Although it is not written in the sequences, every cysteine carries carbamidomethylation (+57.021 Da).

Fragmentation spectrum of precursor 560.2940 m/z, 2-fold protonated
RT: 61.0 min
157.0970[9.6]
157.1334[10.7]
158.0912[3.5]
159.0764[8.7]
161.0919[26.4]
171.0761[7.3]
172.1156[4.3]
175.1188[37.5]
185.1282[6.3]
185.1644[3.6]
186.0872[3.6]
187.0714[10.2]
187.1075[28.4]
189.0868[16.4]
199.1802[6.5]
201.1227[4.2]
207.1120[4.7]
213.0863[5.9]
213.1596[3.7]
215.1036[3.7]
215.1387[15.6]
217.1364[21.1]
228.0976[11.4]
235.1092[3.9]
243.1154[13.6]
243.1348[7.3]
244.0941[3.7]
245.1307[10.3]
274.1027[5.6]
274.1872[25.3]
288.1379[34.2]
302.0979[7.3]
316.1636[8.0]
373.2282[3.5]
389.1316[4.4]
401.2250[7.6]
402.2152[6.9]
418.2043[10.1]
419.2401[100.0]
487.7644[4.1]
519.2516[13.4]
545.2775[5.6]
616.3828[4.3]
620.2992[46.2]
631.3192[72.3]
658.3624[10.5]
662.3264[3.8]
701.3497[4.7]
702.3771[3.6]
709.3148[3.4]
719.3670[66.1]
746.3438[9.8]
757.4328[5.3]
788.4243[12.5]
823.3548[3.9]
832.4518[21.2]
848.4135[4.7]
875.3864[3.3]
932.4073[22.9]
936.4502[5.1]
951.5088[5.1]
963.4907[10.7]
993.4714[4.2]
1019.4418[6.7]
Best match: GVMIVTTGADR
Chance of being right: 99%
Modifications: none | Calculated monoisotopic mass: 1118.5754 Da | Precursor error: -1.7 ppm | Share of listed intensity explained: 31% | From protein: 6-aminohexanoate-dimer hydrolase, putative (SPO0810, Q5LV92) | Location: 355-365 | Taxon: Ruegeria pomeroyi | Neutral mass: 1118.573 Da | Order not fixed by the main ion series: G1-V2, G8-D10
Peak identities: 175.1188 y1 | 418.2043 y4 | 519.2516 y5 | 620.2992 y6 | 719.3670 y7 | 832.4518 y8 | 963.4907 y9 | 157.0970 b2 | 288.1379 b3 | 401.2250 b4 | 158.0912 y1-NH3 | 373.2282 a4 | 244.0941 int(GAD)
Likely co-fragmented peptide: TSGEDPDPFR [z=2] - 189.0868 b2 | 419.2401 y3 | 631.3192 y5 | 746.3438 y6 | 875.3864 y7 | 932.4073 y8 | 1019.4418 y9

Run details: Organisms in this study: Alteromonas macleodii and Ruegeria pomeroyi DSS-3. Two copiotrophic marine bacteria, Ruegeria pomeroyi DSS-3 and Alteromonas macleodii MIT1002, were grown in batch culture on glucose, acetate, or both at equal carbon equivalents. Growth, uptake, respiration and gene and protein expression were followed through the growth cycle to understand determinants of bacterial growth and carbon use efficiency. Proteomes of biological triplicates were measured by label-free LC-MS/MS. Experimental condition: strain: DSS-3; material: cells; medium: acetate. Cleavage enzyme: trypsin. The measurements were made on Orbitrap Fusion.